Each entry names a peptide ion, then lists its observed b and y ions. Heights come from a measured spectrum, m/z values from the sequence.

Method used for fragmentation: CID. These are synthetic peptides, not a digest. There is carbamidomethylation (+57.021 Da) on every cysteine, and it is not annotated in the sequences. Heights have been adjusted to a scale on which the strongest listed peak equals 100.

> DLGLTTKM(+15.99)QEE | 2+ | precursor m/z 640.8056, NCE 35
229.118 9 b2
277.103 4 y2
286.140 31 b3
399.224 24 b4
405.162 4 y3
441.697 4 y7 2+
498.239 4 y8 2+
500.271 22 b5
502.758 6 b9 2+
526.750 25 y9 2+
552.197 12 y4
567.279 100 b10 2+
583.292 12 y10 2+
601.319 12 b6
680.292 21 y5
729.414 6 b7
781.340 41 y6
876.450 14 b8
882.387 93 y7
995.471 4 y8
1004.508 25 b9
1052.493 13 y9
1133.551 12 b10

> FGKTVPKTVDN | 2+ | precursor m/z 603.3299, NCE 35
205.097 2 b2
248.088 8 y2
333.192 17 b3
430.255 5 b8 2+
434.240 19 b4
448.204 6 y4
479.790 6 b9 2+
501.285 33 y9 2+
529.796 15 y10 2+
533.308 68 b5
537.303 92 b10 2+
576.299 14 y5
630.361 3 b6
673.352 100 y6
758.456 9 b7
772.420 23 y7
859.504 3 b8
873.468 38 y8
958.572 13 b9
1073.599 6 b10

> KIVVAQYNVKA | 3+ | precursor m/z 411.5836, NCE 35
171.131 18 b3 2+
216.134 5 y4 2+
218.150 9 y2
256.184 23 b5 2+
297.666 36 y5 2+
317.218 27 y3
320.213 50 b6 2+
341.255 18 b3
361.695 36 y6 2+
397.214 14 y7 2+
401.745 23 b7 2+
431.261 45 y4
440.323 50 b4
446.748 9 y8 2+
458.766 14 b8 2+
496.282 9 y9 2+
508.300 14 b9 2+
511.360 45 b5
552.824 5 y10 2+
572.348 23 b10 2+
594.325 100 y5
639.419 36 b6
722.383 9 y6
1015.594 9 b9

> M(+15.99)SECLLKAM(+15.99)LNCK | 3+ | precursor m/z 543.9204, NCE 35
235.075 14 b2
307.143 4 y2
341.157 4 y5 2+
364.117 14 b3
376.675 14 y6 2+
421.186 7 y3
440.723 54 y7 2+
497.265 82 y8 2+
524.148 7 b4
534.270 39 y4
553.807 46 y9 2+
633.822 100 y10 2+
681.306 11 y5
698.343 100 y11 2+
742.324 64 b12 2+
750.316 11 b6
752.343 18 y6

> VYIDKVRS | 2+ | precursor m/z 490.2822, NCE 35
245.161 4 y4 2+
262.151 8 y2
263.139 49 b2
302.674 3 y5 2+
359.216 62 y6 2+
361.219 19 y3
376.223 5 b3
437.761 29 b7 2+
440.748 76 y7 2+
604.341 62 y5
619.345 2 b5
717.425 100 y6
718.413 33 b6
880.489 5 y7

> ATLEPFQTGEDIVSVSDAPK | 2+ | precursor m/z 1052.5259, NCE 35
315.203 4 y3
415.219 11 b4
517.262 44 y5
616.330 11 y6
659.340 7 b6
703.362 74 y7
723.360 7 y14 2+
787.398 15 b7
802.430 37 y8
888.446 19 b8
915.515 15 y9
1030.542 26 y10
1074.510 7 b10
1159.584 11 y11
1189.537 7 b11
1216.606 81 y12
1302.621 11 b12
1317.653 81 y13
1401.690 26 b13
1445.712 19 y14
1587.790 15 b15
1592.780 7 y15
1689.833 100 y16
1789.849 7 b17
1860.886 7 b18

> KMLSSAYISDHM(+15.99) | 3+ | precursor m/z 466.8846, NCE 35
166.053 2 y1
253.089 7 y4 2+
303.112 2 y2
309.631 26 y5 2+
373.227 3 b3
391.163 33 y6 2+
418.139 19 y3
426.681 3 y7 2+
447.741 50 b8 2+
491.257 19 b9 2+
505.171 100 y4
513.714 1 y9 2+
547.291 3 b5
548.771 2 b10 2+
570.255 1 y10 2+
617.300 12 b11 2+
618.255 61 y5
635.776 6 y11 2+
781.319 58 y6
894.475 4 b8